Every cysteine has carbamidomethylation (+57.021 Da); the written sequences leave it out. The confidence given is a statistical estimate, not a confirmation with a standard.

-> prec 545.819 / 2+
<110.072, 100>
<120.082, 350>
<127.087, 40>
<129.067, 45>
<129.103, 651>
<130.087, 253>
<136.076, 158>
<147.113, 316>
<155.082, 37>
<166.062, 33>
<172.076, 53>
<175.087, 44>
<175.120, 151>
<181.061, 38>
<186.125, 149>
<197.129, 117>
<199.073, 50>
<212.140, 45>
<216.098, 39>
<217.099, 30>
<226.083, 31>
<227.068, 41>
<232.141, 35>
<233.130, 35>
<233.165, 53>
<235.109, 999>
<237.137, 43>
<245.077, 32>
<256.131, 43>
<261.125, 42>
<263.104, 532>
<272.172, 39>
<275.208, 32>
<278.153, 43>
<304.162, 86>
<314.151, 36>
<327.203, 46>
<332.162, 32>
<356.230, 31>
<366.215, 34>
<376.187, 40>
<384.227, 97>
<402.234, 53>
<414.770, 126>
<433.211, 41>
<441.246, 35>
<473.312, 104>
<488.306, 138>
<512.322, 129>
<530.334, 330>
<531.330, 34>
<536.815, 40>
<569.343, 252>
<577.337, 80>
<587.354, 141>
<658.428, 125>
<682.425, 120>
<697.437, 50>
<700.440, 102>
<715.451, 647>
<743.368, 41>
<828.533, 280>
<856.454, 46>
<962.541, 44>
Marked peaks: a2 at 235.109; y1-H2O at 129.103; y7 at 715.451; b2 at 263.104; imm. F at 120.082; y5 at 530.334; y1 at 147.113; y8 at 828.533; y1-NH3 at 130.087; internal GK at 186.125; y9++ at 488.306; y5-H2O at 512.322; y8++ at 414.770; y6 at 658.428; y4 at 473.312; internal KGPT at 384.227; y7-H2O at 697.437; internal PTK at 327.203; internal GPT at 256.131; b4 at 433.211; precursor-H2O++ at 536.815; b3 at 376.187; internal GP-CO at 127.087; internal GP at 155.082; y2 at 275.208; internal LGKG at 356.230
Sequence: DFLGKGPTKK, near certain
Monoisotopic mass: 1089.6182 Da
Protein: THO complex subunit 1 (THOC1, Q96FV9)
Species: Homo sapiens
Neutral mass: 1089.623 Da

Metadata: The sample comes from Homo sapiens. These are HCD spectra.